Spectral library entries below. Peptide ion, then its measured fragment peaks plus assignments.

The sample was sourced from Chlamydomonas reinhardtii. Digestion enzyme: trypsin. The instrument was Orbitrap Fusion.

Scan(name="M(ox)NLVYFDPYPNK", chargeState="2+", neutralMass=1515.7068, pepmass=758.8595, x=[120.081, 129.102, 136.076, 165.102, 167.055, 199.180, 200.102, 212.103, 262.086, 276.135, 299.062, 347.174, 358.208, 359.025, 375.169, 446.244, 459.294, 474.231, 521.265, 618.323, 1042.587, 1043.467, 1241.664], int=[99, 20, 16, 42, 18, 11, 18, 11, 64, 64, 15, 15, 90, 12, 91, 15, 14, 12, 12, 100, 16, 16, 47], annotation=["Imm-F", "y1-H2O", "Imm-Y", "", "", "", "", "PN internal", "b2", "", "", "a3", "y3", "", "b3", "a4", "", "b4", "y4", "y5", "", "y8", ""])
Confidence in the match: almost certain, 99%